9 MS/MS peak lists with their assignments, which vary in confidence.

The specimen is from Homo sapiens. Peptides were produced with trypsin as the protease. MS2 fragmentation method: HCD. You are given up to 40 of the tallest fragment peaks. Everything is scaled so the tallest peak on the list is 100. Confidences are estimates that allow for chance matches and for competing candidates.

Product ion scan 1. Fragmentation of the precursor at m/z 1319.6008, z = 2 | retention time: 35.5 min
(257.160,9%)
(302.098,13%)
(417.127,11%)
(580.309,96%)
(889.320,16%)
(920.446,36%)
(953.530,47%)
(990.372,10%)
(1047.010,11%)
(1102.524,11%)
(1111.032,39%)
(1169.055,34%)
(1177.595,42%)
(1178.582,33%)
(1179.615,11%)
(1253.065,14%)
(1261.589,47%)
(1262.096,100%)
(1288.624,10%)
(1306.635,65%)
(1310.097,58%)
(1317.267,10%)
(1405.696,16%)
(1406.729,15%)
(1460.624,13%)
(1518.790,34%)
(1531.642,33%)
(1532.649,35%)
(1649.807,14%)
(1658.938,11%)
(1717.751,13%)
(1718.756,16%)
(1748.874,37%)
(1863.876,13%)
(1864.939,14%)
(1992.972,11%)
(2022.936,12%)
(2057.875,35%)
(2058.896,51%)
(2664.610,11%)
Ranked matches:
  DGEDQTQDTELVETRPAGDGTFQK with an M+1 precursor, probability 0.90
What each peak is:
(257.160,9%) <y2-18>
(302.098,13%) <b3>
(417.127,11%) <b4>
(580.309,96%) <y5>
(889.320,16%) <b8>
(920.446,36%) <y9>
(953.530,47%) <n/a>
(990.372,10%) <b9>
(1047.010,11%) <y19^2>
(1102.524,11%) <y20-17^2>
(1111.032,39%) <y20^2>
(1169.055,34%) <n/a>
(1177.595,42%) <y11>
(1178.582,33%) <n/a>
(1179.615,11%) <n/a>
(1253.065,14%) <y23-17^2>
(1261.589,47%) <y23^2>
(1262.096,100%) <y23^2+i>
(1288.624,10%) <y12-18>
(1306.635,65%) <y12>
(1310.097,58%) <precursor-18^2>
(1317.267,10%) <n/a>
(1405.696,16%) <y13>
(1406.729,15%) <n/a>
(1460.624,13%) <b13>
(1518.790,34%) <y14>
(1531.642,33%) <n/a>
(1532.649,35%) <n/a>
(1649.807,14%) <n/a>
(1658.938,11%) <n/a>
(1717.751,13%) <b15>
(1718.756,16%) <b15+i>
(1748.874,37%) <y16>
(1863.876,13%) <y17>
(1864.939,14%) <n/a>
(1992.972,11%) <n/a>
(2022.936,12%) <n/a>
(2057.875,35%) <b19>
(2058.896,51%) <b19+i>
(2664.610,11%) <n/a>

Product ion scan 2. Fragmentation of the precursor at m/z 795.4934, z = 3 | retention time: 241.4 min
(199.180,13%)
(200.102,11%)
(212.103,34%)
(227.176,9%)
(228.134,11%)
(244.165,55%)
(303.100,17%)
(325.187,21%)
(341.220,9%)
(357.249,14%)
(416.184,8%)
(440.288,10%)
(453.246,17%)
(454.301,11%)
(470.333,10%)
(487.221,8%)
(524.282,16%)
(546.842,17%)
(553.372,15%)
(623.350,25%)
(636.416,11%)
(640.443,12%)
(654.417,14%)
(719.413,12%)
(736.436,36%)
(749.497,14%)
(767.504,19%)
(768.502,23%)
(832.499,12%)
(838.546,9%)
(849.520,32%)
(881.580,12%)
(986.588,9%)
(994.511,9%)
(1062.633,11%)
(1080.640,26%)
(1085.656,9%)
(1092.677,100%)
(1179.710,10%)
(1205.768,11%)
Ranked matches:
  [Acetyl]-LLGKVTIAQGGVLPNIQAVLLPK, probability 0.99
What each peak is:
(199.180,13%) <internal-LL-28>
(200.102,11%) <internal-AQ>
(212.103,34%) <internal-PN>
(227.176,9%) <internal-LL>
(228.134,11%) <internal-NI>
(244.165,55%) <y2>
(303.100,17%) <n/a>
(325.187,21%) <internal-LPN>
(341.220,9%) <n/a>
(357.249,14%) <y3>
(416.184,8%) <n/a>
(440.288,10%) <n/a>
(453.246,17%) <internal-PNIQ>
(454.301,11%) <b4>
(470.333,10%) <y4>
(487.221,8%) <n/a>
(524.282,16%) <internal-PNIQA>
(546.842,17%) <y10^2>
(553.372,15%) <b5>
(623.350,25%) <internal-PNIQAV>
(636.416,11%) <n/a>
(640.443,12%) <y6>
(654.417,14%) <b6>
(719.413,12%) <n/a>
(736.436,36%) <n/a>
(749.497,14%) <b7-18>
(767.504,19%) <b7>
(768.502,23%) <y7>
(832.499,12%) <n/a>
(838.546,9%) <b8>
(849.520,32%) <n/a>
(881.580,12%) <y8>
(986.588,9%) <n/a>
(994.511,9%) <n/a>
(1062.633,11%) <b11-18>
(1080.640,26%) <b11>
(1085.656,9%) <n/a>
(1092.677,100%) <y10>
(1179.710,10%) <b12>
(1205.768,11%) <y11>

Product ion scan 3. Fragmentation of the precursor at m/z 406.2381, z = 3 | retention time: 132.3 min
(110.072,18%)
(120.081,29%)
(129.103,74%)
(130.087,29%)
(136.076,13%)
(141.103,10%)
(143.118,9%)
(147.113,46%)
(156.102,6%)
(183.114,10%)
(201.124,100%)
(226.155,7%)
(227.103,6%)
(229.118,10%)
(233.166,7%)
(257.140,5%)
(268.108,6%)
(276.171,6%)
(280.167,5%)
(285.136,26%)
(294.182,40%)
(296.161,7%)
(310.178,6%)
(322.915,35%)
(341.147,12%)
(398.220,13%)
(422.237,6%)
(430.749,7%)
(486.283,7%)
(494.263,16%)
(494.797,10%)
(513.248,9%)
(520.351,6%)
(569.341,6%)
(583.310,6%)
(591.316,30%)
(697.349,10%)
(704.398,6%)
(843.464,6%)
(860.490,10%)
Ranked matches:
  DLKPENLLFK, probability 0.99
Protein's organism: Homo sapiens
What each peak is:
(110.072,18%) <n/a>
(120.081,29%) <F immonium>
(129.103,74%) <y1-18>
(130.087,29%) <y1-17>
(136.076,13%) <n/a>
(141.103,10%) <n/a>
(143.118,9%) <n/a>
(147.113,46%) <y1>
(156.102,6%) <n/a>
(183.114,10%) <n/a>
(201.124,100%) <a2>
(226.155,7%) <internal-KP>
(227.103,6%) <internal-PE>
(229.118,10%) <b2>
(233.166,7%) <n/a>
(257.140,5%) <n/a>
(268.108,6%) <n/a>
(276.171,6%) <y2-18>
(280.167,5%) <n/a>
(285.136,26%) <n/a>
(294.182,40%) <y2>
(296.161,7%) <n/a>
(310.178,6%) <n/a>
(322.915,35%) <n/a>
(341.147,12%) <internal-PEN>
(398.220,13%) <n/a>
(422.237,6%) <y7-17^2>
(430.749,7%) <y7^2>
(486.283,7%) <y8-17^2>
(494.263,16%) <n/a>
(494.797,10%) <y8^2>
(513.248,9%) <n/a>
(520.351,6%) <y4>
(569.341,6%) <n/a>
(583.310,6%) <b5>
(591.316,30%) <n/a>
(697.349,10%) <b6>
(704.398,6%) <n/a>
(843.464,6%) <y7-17>
(860.490,10%) <y7>

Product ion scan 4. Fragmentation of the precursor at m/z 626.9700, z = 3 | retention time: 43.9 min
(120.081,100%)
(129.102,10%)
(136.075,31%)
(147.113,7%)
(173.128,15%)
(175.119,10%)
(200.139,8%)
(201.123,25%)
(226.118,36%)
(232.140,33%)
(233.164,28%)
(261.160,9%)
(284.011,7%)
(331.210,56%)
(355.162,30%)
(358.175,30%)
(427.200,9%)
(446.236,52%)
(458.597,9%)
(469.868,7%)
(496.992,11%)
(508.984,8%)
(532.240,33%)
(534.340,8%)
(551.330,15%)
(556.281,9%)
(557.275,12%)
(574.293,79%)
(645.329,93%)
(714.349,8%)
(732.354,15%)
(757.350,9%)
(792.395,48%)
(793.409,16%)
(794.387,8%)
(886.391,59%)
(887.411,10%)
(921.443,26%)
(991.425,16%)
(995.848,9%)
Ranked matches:
  LSPPYSSPQEFAQDVGR with an M+1 precursor, probability 0.85
Protein's organism: Homo sapiens
What each peak is:
(120.081,100%) <F immonium>
(129.102,10%) <n/a>
(136.075,31%) <Y immonium>
(147.113,7%) <n/a>
(173.128,15%) <a2>
(175.119,10%) <y1>
(200.139,8%) <n/a>
(201.123,25%) <b2>
(226.118,36%) <internal-PQ>
(232.140,33%) <y2>
(233.164,28%) <n/a>
(261.160,9%) <n/a>
(284.011,7%) <n/a>
(331.210,56%) <y3>
(355.162,30%) <internal-PQE>
(358.175,30%) <internal-PPY>
(427.200,9%) <n/a>
(446.236,52%) <y4>
(458.597,9%) <n/a>
(469.868,7%) <n/a>
(496.992,11%) <n/a>
(508.984,8%) <n/a>
(532.240,33%) <internal-PPYSS>
(534.340,8%) <n/a>
(551.330,15%) <n/a>
(556.281,9%) <y5-18>
(557.275,12%) <n/a>
(574.293,79%) <y5>
(645.329,93%) <b6>
(714.349,8%) <b7-18>
(732.354,15%) <b7>
(757.350,9%) <n/a>
(792.395,48%) <y7>
(793.409,16%) <n/a>
(794.387,8%) <n/a>
(886.391,59%) <n/a>
(887.411,10%) <n/a>
(921.443,26%) <y8>
(991.425,16%) <n/a>
(995.848,9%) <n/a>

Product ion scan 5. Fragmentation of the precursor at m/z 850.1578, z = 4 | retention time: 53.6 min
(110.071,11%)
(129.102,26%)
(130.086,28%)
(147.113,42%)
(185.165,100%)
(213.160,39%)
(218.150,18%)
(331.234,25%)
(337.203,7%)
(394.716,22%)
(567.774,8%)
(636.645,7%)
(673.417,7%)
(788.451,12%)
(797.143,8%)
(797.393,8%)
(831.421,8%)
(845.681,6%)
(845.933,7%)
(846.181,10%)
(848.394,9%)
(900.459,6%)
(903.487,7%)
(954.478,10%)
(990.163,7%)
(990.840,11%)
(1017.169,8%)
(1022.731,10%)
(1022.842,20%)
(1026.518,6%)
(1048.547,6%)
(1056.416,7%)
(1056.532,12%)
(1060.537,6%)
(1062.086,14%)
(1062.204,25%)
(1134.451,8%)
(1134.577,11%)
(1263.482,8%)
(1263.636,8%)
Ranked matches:
  [Acetyl]-LVTDLTKVHTEC[Carbamidomethyl]C[Carbamidomethyl]HGDLLEC[Carbamidomethyl]ADDRADLAK, probability 0.60
What each peak is:
(110.071,11%) <H immonium>
(129.102,26%) <y1-18>
(130.086,28%) <y1-17>
(147.113,42%) <y1>
(185.165,100%) <n/a>
(213.160,39%) <n/a>
(218.150,18%) <y2>
(331.234,25%) <y3>
(337.203,7%) <y6^2>
(394.716,22%) <y7^2>
(567.774,8%) <n/a>
(636.645,7%) <n/a>
(673.417,7%) <n/a>
(788.451,12%) <n/a>
(797.143,8%) <n/a>
(797.393,8%) <n/a>
(831.421,8%) <n/a>
(845.681,6%) <n/a>
(845.933,7%) <n/a>
(846.181,10%) <n/a>
(848.394,9%) <n/a>
(900.459,6%) <n/a>
(903.487,7%) <n/a>
(954.478,10%) <n/a>
(990.163,7%) <n/a>
(990.840,11%) <n/a>
(1017.169,8%) <n/a>
(1022.731,10%) <n/a>
(1022.842,20%) <n/a>
(1026.518,6%) <n/a>
(1048.547,6%) <n/a>
(1056.416,7%) <n/a>
(1056.532,12%) <n/a>
(1060.537,6%) <n/a>
(1062.086,14%) <n/a>
(1062.204,25%) <n/a>
(1134.451,8%) <n/a>
(1134.577,11%) <n/a>
(1263.482,8%) <n/a>
(1263.636,8%) <n/a>

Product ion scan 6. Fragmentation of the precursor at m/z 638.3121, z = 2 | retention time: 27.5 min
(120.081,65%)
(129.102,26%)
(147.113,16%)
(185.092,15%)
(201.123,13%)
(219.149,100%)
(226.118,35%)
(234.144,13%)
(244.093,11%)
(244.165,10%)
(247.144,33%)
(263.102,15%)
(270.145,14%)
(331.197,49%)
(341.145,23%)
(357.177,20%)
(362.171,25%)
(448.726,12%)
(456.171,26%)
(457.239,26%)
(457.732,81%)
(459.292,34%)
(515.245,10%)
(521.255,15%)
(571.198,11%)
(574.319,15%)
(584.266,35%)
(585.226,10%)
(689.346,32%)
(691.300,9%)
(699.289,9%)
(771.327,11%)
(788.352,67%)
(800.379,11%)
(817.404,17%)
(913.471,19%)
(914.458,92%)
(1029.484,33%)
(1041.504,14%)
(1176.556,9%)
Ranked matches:
  VFDPQN[Deamidated]DKPSK, probability 0.98
Protein's organism: Homo sapiens
What each peak is:
(120.081,65%) <F immonium>
(129.102,26%) <y1-18>
(147.113,16%) <y1>
(185.092,15%) <internal-PS>
(201.123,13%) <n/a>
(219.149,100%) <a2>
(226.118,35%) <internal-PQ>
(234.144,13%) <y2>
(244.093,11%) <internal-QN[Deamidated]>
(244.165,10%) <n/a>
(247.144,33%) <b2>
(263.102,15%) <internal-FD>
(270.145,14%) <n/a>
(331.197,49%) <y3>
(341.145,23%) <internal-DPQ>
(357.177,20%) <n/a>
(362.171,25%) <b3>
(448.726,12%) <y8-18^2>
(456.171,26%) <internal-DPQN[Deamidated]>
(457.239,26%) <n/a>
(457.732,81%) <y8^2>
(459.292,34%) <y4>
(515.245,10%) <y9^2>
(521.255,15%) <n/a>
(571.198,11%) <n/a>
(574.319,15%) <y5>
(584.266,35%) <internal-PQN[Deamidated]DK>
(585.226,10%) <n/a>
(689.346,32%) <y6>
(691.300,9%) <n/a>
(699.289,9%) <n/a>
(771.327,11%) <n/a>
(788.352,67%) <n/a>
(800.379,11%) <y7-17>
(817.404,17%) <y7>
(913.471,19%) <n/a>
(914.458,92%) <y8>
(1029.484,33%) <y9>
(1041.504,14%) <n/a>
(1176.556,9%) <y10>

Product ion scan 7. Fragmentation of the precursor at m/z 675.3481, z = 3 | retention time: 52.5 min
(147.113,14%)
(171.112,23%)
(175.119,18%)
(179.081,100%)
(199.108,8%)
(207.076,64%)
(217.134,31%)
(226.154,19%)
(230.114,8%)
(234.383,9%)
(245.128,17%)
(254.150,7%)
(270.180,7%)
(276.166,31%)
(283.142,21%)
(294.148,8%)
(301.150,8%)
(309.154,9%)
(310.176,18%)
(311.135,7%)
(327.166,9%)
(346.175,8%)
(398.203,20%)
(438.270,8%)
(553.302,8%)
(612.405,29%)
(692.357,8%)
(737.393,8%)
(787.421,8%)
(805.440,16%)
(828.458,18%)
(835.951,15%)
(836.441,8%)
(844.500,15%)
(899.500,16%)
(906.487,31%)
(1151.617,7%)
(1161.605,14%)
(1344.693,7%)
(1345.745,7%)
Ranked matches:
  [Carbamyl]-YFPTQALNFAFKDKYK, probability 0.99
What each peak is:
(147.113,14%) <y1>
(171.112,23%) <n/a>
(175.119,18%) <n/a>
(179.081,100%) <a1>
(199.108,8%) <n/a>
(207.076,64%) <b1>
(217.134,31%) <n/a>
(226.154,19%) <n/a>
(230.114,8%) <n/a>
(234.383,9%) <n/a>
(245.128,17%) <n/a>
(254.150,7%) <n/a>
(270.180,7%) <n/a>
(276.166,31%) <n/a>
(283.142,21%) <internal-TQA-18>
(294.148,8%) <n/a>
(301.150,8%) <internal-TQA>
(309.154,9%) <internal-PTQ-18>
(310.176,18%) <y2>
(311.135,7%) <n/a>
(327.166,9%) <internal-PTQ>
(346.175,8%) <internal-FPT>
(398.203,20%) <internal-PTQA>
(438.270,8%) <y3>
(553.302,8%) <y4>
(612.405,29%) <n/a>
(692.357,8%) <n/a>
(737.393,8%) <n/a>
(787.421,8%) <y13^2>
(805.440,16%) <n/a>
(828.458,18%) <y6>
(835.951,15%) <y14^2>
(836.441,8%) <n/a>
(844.500,15%) <n/a>
(899.500,16%) <y7>
(906.487,31%) <n/a>
(1151.617,7%) <n/a>
(1161.605,14%) <n/a>
(1344.693,7%) <n/a>
(1345.745,7%) <n/a>

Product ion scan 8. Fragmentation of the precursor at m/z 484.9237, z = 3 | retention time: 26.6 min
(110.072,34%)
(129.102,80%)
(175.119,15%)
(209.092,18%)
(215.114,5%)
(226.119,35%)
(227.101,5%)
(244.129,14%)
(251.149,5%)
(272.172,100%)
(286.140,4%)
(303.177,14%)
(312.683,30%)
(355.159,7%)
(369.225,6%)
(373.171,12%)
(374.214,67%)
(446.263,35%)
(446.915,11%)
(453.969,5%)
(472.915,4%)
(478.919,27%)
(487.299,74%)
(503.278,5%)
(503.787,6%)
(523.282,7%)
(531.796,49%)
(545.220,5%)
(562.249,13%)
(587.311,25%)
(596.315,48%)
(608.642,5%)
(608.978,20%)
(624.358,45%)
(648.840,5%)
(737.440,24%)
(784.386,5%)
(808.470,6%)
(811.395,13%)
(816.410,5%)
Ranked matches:
  DKEGNTALHLAAGR, probability 0.99
Protein's organism: Homo sapiens
What each peak is:
(110.072,34%) <H immonium>
(129.102,80%) <n/a>
(175.119,15%) <y1>
(209.092,18%) <n/a>
(215.114,5%) <y2-17>
(226.119,35%) <b2-18>
(227.101,5%) <b2-17>
(244.129,14%) <b2>
(251.149,5%) <internal-LH>
(272.172,100%) <n/a>
(286.140,4%) <n/a>
(303.177,14%) <y3>
(312.683,30%) <y6^2>
(355.159,7%) <b3-18>
(369.225,6%) <y7^2>
(373.171,12%) <b3>
(374.214,67%) <y4>
(446.263,35%) <y9-18^2>
(446.915,11%) <n/a>
(453.969,5%) <n/a>
(472.915,4%) <n/a>
(478.919,27%) <precursor-18^3>
(487.299,74%) <y5>
(503.278,5%) <y10-18^2>
(503.787,6%) <n/a>
(523.282,7%) <n/a>
(531.796,49%) <y11-18^2>
(545.220,5%) <n/a>
(562.249,13%) <n/a>
(587.311,25%) <n/a>
(596.315,48%) <y12-18^2>
(608.642,5%) <n/a>
(608.978,20%) <n/a>
(624.358,45%) <y6>
(648.840,5%) <n/a>
(737.440,24%) <y7>
(784.386,5%) <n/a>
(808.470,6%) <n/a>
(811.395,13%) <b8-18>
(816.410,5%) <n/a>

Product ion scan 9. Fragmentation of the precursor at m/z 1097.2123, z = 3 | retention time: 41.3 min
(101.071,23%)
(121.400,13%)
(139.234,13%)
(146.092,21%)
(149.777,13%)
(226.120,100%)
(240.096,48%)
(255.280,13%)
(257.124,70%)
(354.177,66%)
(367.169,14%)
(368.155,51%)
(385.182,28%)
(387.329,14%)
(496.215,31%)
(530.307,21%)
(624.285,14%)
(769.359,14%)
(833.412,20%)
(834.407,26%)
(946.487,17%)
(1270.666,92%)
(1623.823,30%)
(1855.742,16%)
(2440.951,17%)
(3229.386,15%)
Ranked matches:
  QQQQQQQQQQQQQPQQPQVLSSEGGQLR with an M+1 precursor, probability 0.90
Protein's organism: Homo sapiens
What each peak is:
(101.071,23%) <a1>
(121.400,13%) <n/a>
(139.234,13%) <n/a>
(146.092,21%) <n/a>
(149.777,13%) <n/a>
(226.120,100%) <internal-QP>
(240.096,48%) <b2-17>
(255.280,13%) <n/a>
(257.124,70%) <b2>
(354.177,66%) <internal-QQP>
(367.169,14%) <b3-18>
(368.155,51%) <b3-17>
(385.182,28%) <b3>
(387.329,14%) <n/a>
(496.215,31%) <b4-17>
(530.307,21%) <y5>
(624.285,14%) <b5-17>
(769.359,14%) <b6>
(833.412,20%) <y8>
(834.407,26%) <n/a>
(946.487,17%) <y9>
(1270.666,92%) <y12>
(1623.823,30%) <y15>
(1855.742,16%) <n/a>
(2440.951,17%) <n/a>
(3229.386,15%) <n/a>